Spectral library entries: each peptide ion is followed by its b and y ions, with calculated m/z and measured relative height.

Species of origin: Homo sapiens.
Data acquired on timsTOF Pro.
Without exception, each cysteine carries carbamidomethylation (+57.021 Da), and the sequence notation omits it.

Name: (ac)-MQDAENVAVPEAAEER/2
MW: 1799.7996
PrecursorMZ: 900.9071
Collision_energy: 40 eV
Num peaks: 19
302.117 35 b2
304.162 26 y2
417.144 31 b3
433.204 12 y3
488.181 64 b4
504.241 21 y4
575.278 23 y5
617.224 21 b5
704.321 25 y6
731.266 52 b6
801.374 100 y7
830.335 87 b7
900.442 37 y8
901.372 33 b8
971.479 48 y9
1000.440 9 b9
1070.548 39 y10
1184.591 15 y11
1313.633 14 y12

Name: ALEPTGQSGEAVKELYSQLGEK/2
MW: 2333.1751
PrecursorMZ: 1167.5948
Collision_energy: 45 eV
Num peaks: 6
333.177 100 y3
574.320 79 y5
661.352 31 y6
697.352 84 b7
1066.542 53 y9
1194.636 99 y10

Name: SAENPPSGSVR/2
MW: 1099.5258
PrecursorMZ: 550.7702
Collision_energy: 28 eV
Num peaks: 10
274.187 25 y2
288.119 32 b3
361.219 20 y3
402.162 57 b4
499.215 73 b5
505.273 25 y5
602.326 91 y6
699.378 100 y7
813.421 33 y8
942.464 37 y9

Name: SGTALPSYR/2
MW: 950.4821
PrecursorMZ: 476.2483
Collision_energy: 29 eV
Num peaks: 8
246.108 31 b3
317.146 54 b4
425.214 64 y3
430.230 44 b5
522.267 100 y4
635.351 71 y5
706.388 47 y6
807.436 38 y7

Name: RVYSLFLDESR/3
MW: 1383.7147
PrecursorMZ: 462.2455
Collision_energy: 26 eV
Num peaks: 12
262.151 40 y2
310.182 59 b5(2+)
391.194 69 y3
419.240 55 b3
506.221 61 y4
506.272 100 b4
619.305 79 y5
619.356 94 b5
766.373 21 y6
766.425 57 b6
879.457 30 y7
879.509 18 b7

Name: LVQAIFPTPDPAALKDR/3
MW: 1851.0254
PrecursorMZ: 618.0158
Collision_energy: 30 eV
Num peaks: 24
266.166 35 y4(2+)
341.218 43 b3
385.730 58 y7(2+)
412.255 100 b4
418.241 34 y3
443.243 48 y8(2+)
491.769 49 y9(2+)
525.340 40 b5
531.325 36 y4
542.293 60 y10(2+)
590.820 35 y11(2+)
602.362 44 y5
664.354 46 y12(2+)
672.408 10 b6
673.399 9 y6
720.896 39 y13(2+)
756.414 46 y14(2+)
770.452 41 y7
820.444 12 y15(2+)
885.479 25 y8
982.532 19 y9
1083.579 26 y10
1180.632 23 y11
1327.700 4 y12

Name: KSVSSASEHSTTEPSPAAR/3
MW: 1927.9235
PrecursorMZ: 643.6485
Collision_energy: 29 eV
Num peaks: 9
414.246 61 y4
501.278 34 y5
551.262 79 b11(2+)
598.331 100 y6
727.373 54 y7
776.378 80 b8
807.871 93 y16(2+)
828.421 36 y8
1016.501 29 y10

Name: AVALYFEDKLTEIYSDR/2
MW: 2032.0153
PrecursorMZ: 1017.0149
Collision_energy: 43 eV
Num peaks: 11
355.234 62 b4
518.297 72 b5
653.325 100 y5
665.366 58 b6
794.408 31 b7
909.435 56 b8
996.500 53 y8
1239.622 23 y10
1380.705 19 b12
1515.733 45 y12
1678.796 36 y13

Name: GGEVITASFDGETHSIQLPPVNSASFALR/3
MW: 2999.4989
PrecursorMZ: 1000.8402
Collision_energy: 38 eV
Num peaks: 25
244.093 34 b3
343.161 60 b4
456.245 38 b5
531.291 40 y10(2+)
557.293 33 b6
579.817 100 y11(2+)
593.341 36 y5
628.330 33 b7
636.359 34 y12(2+)
715.362 37 b8
751.410 44 y7
865.405 39 b17(2+)
865.453 54 y8
868.976 70 y16(2+)
921.947 57 b18(2+)
977.457 28 b10
1061.574 23 y10
1070.045 26 y20(2+)
1143.579 45 y21(2+)
1158.627 47 y11
1187.095 28 y22(2+)
1222.614 36 y23(2+)
1271.711 24 y12
1273.138 70 y24(2+)
1399.769 31 y13

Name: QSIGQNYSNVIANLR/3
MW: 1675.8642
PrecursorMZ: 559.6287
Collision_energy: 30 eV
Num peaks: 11
216.098 57 b2
288.203 44 y2
329.182 64 b3
400.243 19 y7(2+)
402.246 51 y3
473.283 93 y4
514.262 100 b5
582.312 52 y10(2+)
646.341 59 y11(2+)
731.394 63 y13(2+)
886.510 22 y8